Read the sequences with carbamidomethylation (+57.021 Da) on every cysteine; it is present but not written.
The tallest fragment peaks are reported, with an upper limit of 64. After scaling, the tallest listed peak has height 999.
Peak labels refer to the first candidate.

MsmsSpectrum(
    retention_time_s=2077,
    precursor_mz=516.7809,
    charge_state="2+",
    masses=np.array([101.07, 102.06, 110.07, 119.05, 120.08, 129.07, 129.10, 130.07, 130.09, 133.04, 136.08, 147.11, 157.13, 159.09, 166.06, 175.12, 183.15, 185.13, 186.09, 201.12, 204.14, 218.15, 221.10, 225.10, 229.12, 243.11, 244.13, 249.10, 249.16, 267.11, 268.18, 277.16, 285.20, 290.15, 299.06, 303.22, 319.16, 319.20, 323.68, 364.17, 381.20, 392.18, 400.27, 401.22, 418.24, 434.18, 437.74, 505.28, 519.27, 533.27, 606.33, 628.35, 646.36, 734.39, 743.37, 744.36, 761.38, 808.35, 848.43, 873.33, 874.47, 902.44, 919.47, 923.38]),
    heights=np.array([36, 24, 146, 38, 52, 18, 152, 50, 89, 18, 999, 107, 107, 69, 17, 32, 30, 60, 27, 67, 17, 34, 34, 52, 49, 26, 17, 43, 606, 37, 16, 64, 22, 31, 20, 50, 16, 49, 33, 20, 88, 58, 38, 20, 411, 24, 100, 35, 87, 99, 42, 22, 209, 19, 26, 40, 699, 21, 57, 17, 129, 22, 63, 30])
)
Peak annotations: [(101.07, "immonium Q"), (129.10, "y1-H2O"), (130.09, "y1-NH3"), (147.11, "y1"), (157.13, "a2"), (159.09, "immonium W"), (185.13, "b2"), (201.12, "y2-NH3"), (218.15, "y2"), (319.20, "y3"), (505.28, "y4"), (606.33, "y5"), (734.39, "y6"), (848.43, "y7"), (902.44, "y8-NH3"), (919.47, "y8")]
Leading candidate: IANQTWTAK
Confidence: highly likely
Modified residues: none; Formula: C46H73N13O14; Theoretical neutral mass: 1031.5400 Da; Share of listed intensity explained: 18%; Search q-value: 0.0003; Protein's organism: Candida albicans; Measured neutral mass: 1031.547 Da; Residues the ladder does not order: none

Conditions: Sample from Candida albicans. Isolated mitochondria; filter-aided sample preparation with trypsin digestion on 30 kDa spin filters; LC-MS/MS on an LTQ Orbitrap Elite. Recorded for this sample: material: isolated mitochondria; extract: FASP trypsin digest. Enzymatic digestion was performed using trypsin. MS/MS on LTQ Orbitrap Elite, fragmentation by HCD.